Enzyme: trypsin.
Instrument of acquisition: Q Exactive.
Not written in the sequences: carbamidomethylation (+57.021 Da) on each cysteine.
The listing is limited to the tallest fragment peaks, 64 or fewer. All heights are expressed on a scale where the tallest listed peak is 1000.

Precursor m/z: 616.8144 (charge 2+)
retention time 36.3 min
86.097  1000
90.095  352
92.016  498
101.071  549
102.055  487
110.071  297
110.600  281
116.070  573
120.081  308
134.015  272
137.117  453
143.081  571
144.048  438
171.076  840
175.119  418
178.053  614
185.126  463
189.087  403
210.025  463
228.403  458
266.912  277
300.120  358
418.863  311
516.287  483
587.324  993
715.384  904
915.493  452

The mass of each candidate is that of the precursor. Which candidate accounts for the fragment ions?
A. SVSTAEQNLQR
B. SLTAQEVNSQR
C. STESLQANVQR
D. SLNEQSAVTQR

Candidate C, STESLQANVQR. b and y ions matched in the spectrum: 1 for A, 1 for B, 6 for C and 1 for D.

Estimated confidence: 0.99
Fragment matches:
m/z 175.12: y1
m/z 516.29: y4
m/z 587.32: y5
m/z 715.38: y6
m/z 915.49: y8
m/z 189.09: b2
m/z 171.08: b2-H2O
m/z 300.12: b3-H2O
m/z 86.10: immonium L/I
m/z 101.07: immonium Q
m/z 102.06: immonium E